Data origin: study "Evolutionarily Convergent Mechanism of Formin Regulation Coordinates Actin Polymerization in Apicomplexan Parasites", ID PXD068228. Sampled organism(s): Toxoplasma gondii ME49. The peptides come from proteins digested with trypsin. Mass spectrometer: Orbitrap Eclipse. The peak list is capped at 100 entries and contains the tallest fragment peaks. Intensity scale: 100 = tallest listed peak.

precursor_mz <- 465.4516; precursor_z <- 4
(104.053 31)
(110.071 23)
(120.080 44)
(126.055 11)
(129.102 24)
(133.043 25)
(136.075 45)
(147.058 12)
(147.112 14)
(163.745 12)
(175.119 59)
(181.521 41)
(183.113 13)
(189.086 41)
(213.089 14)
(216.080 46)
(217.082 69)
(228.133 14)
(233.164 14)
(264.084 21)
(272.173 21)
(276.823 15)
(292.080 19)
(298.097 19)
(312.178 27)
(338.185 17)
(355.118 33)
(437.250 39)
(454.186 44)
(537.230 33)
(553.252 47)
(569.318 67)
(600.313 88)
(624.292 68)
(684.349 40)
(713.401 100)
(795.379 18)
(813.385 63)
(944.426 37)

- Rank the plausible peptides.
  C(cam)HGVVAMC(cam)MEDGSIHR [99%]

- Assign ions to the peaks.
  immonium M: 104.053
immonium H: 110.071
a1: 133.043
y1: 175.119
int MC(cam)-CO: 264.084
int MC(cam): 292.080
b2: 298.097
y2: 312.178
int SIH: 338.185
b3: 355.118
b4: 454.186
b5: 553.252
y5: 569.318
b6: 624.292
y6: 684.349
y7-H2O: 795.379
y7: 813.385
y8: 944.426

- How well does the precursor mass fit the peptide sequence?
  Theoretical m/z = 465.4508, thus error = +1.6 ppm.

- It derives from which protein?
  Succinate dehydrogenase [ubiquinone] flavoprotein subunit, mitochondrial (TGME49_215590, A0A125YI83), residues 247 to 262.

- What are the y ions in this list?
  y1, y2, y5, y6, y7 and y8.

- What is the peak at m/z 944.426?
  The peak at m/z 944.426 comes from y8, that is, the last 8 residues (MEDGSIHR), charge 1+.